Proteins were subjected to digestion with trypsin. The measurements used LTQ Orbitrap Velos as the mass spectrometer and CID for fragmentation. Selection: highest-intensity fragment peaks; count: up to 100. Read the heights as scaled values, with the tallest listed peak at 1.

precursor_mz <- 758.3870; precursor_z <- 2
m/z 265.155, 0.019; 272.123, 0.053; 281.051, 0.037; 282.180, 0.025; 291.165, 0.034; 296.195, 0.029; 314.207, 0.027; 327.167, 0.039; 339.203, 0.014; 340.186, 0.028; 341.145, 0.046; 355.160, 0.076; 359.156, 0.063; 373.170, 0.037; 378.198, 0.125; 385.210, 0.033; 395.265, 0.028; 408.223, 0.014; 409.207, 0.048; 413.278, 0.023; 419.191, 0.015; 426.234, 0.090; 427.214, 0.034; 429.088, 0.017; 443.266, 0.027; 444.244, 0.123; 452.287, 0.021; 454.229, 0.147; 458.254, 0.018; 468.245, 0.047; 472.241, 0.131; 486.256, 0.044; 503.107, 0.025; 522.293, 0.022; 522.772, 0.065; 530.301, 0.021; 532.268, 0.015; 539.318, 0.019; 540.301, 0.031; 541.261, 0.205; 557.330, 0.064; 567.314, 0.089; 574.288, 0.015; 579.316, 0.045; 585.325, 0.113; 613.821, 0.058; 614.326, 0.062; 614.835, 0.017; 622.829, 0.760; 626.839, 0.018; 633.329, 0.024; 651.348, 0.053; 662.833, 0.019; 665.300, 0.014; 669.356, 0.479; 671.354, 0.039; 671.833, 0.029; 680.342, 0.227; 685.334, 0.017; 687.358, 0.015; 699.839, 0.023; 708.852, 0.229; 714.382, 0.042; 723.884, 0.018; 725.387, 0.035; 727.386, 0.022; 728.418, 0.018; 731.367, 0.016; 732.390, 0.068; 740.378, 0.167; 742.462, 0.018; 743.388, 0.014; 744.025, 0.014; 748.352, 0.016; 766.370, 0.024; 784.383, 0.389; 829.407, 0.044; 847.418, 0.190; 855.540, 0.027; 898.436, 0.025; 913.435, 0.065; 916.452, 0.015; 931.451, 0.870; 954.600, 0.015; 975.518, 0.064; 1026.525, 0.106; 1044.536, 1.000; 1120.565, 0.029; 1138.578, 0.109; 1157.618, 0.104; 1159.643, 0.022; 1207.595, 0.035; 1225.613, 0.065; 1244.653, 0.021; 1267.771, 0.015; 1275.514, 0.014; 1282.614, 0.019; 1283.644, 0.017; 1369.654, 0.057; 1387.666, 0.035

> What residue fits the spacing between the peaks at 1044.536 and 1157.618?
The difference is 113.082, which corresponds to leucine or isoleucine (L/I), residue mass 113.084.

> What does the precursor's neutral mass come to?
M = (m/z − 1.00728) × 2 = 1514.759 Da.

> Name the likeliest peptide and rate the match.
{"VGDSILFDKYSGSK": 0.99}

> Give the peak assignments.
291.165 y3, 378.198 y4, 541.261 y5, 669.356 y6, 784.383 y7, 931.451 y8, 1044.536 y9, 522.772 y9++, 1157.618 y10, 579.316 y10++, 1244.653 y11, 622.829 y11++, 680.342 y12++, 708.852 y13++, 272.123 b3, 359.156 b4, 472.241 b5, 585.325 b6, 732.390 b7, 847.418 b8, 975.518 b9, 1138.578 b10, 1225.613 b11, 1369.654 b13, 685.334 b13++, 651.348 y6-H2O, 766.370 y7-H2O, 913.435 y8-H2O, 1026.525 y9-H2O, 613.821 y11-H2O++, 671.833 y12-NH3++, 341.145 b4-H2O, 454.229 b5-H2O, 567.314 b6-H2O, 714.382 b7-H2O, 829.407 b8-H2O, 1120.565 b10-H2O, 1207.595 b11-H2O, 444.244 a5, 557.330 a6, 296.195 internal SIL-H2O, 314.207 internal SIL, 373.170 internal GDSI, 614.326 y11-H2O++ isotope

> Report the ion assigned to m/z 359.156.
m/z 359.156 = b4; the first 4 residues (VGDS), charge 1+.

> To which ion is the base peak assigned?
m/z 1044.536 corresponds to y9, i.e. the last 9 residues (LFDKYSGSK), charge 1+.

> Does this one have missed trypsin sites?
No cut occurred after K9, so the count is 1.

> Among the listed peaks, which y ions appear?
y3, y4, y5, y6, y7, y8, y9, y10, y11, y12 and y13.